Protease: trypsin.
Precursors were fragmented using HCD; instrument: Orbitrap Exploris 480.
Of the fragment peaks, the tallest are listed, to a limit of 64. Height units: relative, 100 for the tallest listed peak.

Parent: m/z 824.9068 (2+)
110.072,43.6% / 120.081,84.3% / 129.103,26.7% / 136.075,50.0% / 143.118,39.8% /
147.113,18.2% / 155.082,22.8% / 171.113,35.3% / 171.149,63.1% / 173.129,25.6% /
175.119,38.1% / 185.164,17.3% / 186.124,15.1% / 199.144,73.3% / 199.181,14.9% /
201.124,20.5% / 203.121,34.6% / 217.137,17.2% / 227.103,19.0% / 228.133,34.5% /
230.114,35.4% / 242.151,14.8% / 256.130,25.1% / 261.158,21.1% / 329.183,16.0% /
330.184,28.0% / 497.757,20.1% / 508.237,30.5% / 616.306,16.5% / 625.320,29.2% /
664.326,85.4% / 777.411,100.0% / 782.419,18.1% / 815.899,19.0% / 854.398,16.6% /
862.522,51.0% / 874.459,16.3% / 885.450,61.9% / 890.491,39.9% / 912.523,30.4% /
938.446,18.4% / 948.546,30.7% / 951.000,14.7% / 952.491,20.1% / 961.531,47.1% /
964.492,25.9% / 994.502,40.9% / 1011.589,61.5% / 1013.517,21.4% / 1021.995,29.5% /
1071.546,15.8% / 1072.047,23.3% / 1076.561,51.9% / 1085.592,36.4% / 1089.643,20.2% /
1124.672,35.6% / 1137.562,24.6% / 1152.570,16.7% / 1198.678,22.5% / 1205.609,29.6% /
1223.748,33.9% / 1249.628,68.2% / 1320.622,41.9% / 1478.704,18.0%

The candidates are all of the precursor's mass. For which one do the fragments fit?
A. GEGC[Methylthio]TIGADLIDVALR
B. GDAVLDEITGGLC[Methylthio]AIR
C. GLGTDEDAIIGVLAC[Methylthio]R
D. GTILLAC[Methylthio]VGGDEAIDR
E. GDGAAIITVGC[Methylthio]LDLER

Candidate C.

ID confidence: very high, 99%
Annotation: y7+ 777.411 | y6+ 664.326 | y10+ 1076.561 | y9+ 961.531 | y12+ 1320.622 | y8+ 890.491 | a2+ 143.118 | y1+ 175.119 | b2+ 171.113 | b3+ 228.133 | y4+ 508.237 | y11+ 1205.609 | parent-H2O++ 815.899 | y14+ 1478.704 | b9-H2O+ 854.398 | b4+ 329.183